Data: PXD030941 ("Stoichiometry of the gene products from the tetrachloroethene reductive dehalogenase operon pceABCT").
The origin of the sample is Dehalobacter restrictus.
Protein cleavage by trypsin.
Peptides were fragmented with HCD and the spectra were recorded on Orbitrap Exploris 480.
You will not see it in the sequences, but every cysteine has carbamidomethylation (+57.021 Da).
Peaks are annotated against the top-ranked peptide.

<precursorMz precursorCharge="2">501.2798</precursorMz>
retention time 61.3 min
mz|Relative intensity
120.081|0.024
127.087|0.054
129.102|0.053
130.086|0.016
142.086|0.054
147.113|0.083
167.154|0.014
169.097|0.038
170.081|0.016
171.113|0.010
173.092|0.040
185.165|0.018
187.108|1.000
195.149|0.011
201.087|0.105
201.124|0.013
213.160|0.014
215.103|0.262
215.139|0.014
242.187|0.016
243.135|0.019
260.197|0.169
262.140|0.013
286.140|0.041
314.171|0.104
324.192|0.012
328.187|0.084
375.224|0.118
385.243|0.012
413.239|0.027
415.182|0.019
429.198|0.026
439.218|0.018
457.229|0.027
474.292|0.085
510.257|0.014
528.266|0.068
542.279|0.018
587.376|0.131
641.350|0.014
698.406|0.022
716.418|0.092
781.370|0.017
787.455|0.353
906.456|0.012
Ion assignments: 147.113 -> y1+ +K, 260.197 -> y2+ +L, 375.224 -> y3+ +D, 474.292 -> y4+ +V, 587.376 -> y5+ +L, 716.418 -> y6+ +E, 787.455 -> y7+ +A, 215.103 -> b2+ +DV, 286.140 -> b3+ +A, 415.182 -> b4+ +E, 528.266 -> b5+ +L, 129.102 -> y1-H2O+, 130.086 -> y1-NH3+, 242.187 -> y2-H2O+, 698.406 -> y6-H2O+, 510.257 -> b5-H2O+, 187.108 -> a2+, 171.113 -> internal VA, 173.092 -> internal AE-CO, 185.165 -> internal LV-CO, 201.087 -> internal AE, 213.160 -> internal LV, 215.139 -> internal EL-CO, 243.135 -> internal EL, 314.171 -> internal AEL, 328.187 -> internal LVD, 413.239 -> internal VAEL, 457.229 -> internal ELVD
Proposed peptides:
1) DVAELVDLK (99%)
Theoretical neutral mass: 1000.5441 Da; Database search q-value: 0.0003; Organism: Dehalobacter restrictus; Measured neutral mass: 1000.545 Da